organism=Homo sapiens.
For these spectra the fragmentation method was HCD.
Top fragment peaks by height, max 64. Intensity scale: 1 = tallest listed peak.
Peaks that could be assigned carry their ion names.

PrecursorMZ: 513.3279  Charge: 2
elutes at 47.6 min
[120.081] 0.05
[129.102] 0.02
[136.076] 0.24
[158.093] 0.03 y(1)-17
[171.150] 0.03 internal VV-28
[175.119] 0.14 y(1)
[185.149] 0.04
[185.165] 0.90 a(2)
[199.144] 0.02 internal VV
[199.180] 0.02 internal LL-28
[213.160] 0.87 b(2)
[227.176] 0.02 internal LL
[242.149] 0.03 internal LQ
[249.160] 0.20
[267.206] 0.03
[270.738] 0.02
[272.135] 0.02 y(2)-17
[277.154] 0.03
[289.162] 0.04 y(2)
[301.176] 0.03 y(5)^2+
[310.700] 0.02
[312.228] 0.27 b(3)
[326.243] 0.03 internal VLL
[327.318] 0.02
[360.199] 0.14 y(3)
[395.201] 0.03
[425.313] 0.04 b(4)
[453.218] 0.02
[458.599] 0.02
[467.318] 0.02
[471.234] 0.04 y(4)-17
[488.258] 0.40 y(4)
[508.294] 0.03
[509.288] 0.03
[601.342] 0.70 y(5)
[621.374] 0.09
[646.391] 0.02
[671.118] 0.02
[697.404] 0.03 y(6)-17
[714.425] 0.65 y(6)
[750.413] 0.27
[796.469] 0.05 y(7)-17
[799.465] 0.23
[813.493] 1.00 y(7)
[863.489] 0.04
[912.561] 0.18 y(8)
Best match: LVVLLQANR, 99%
Modifications: none
Formula: C46H84N14O12
Precursor mass error: +1.9 ppm
Species: Homo sapiens
Measured neutral mass: 1024.641 Da
Order not fixed by the main ion series: none